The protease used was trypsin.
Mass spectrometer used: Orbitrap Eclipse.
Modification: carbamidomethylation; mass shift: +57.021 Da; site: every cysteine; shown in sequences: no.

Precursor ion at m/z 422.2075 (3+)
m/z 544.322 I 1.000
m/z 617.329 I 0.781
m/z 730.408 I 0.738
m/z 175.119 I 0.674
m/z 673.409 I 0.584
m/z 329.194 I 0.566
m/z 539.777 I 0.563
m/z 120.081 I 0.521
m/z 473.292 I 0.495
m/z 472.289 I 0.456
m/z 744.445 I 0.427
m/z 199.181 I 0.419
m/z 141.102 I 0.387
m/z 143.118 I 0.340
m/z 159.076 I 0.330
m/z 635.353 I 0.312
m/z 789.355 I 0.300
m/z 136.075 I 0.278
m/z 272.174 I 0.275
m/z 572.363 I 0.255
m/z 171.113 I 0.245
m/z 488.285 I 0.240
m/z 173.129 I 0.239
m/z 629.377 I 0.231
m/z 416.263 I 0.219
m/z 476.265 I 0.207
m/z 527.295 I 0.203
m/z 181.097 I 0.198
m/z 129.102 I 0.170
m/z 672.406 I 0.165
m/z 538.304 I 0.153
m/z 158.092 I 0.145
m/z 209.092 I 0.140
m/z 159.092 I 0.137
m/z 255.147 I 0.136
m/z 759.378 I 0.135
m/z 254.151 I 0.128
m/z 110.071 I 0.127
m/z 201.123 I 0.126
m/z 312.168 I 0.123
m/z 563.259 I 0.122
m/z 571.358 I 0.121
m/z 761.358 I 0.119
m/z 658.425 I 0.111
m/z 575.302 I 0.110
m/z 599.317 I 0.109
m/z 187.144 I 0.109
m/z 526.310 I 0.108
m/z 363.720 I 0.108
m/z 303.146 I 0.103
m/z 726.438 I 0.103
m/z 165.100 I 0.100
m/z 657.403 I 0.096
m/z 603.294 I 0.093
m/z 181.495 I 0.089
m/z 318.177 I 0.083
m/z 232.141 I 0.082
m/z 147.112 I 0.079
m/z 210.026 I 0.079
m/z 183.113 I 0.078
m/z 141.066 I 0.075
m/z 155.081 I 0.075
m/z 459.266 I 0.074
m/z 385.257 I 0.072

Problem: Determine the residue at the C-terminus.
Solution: Arginine, R.

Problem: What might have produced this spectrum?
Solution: DAYRGPEFPGR (99%)

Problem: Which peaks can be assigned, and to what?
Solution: 120.081: immonium F, 136.075: immonium Y, 158.092: y1-NH3, 159.076: a2, 165.100: y3(2+), 175.119: y1, 232.141: y2, 312.168: y3-NH3, 329.194: y3, 476.265: y4, 539.777: y9(2+), 563.259: b5, 575.302: y10(2+), 759.378: y7, 761.358: a7, 789.355: b7

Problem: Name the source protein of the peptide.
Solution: Tyrosine kinase-like (TKL) protein (TGME49_234970, S8GEB4), residues 1850 to 1860.

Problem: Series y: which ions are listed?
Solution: y1, y2, y3, y4, y7, y9 and y10.

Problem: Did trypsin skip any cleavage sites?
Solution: Count: 1. Location: after R4.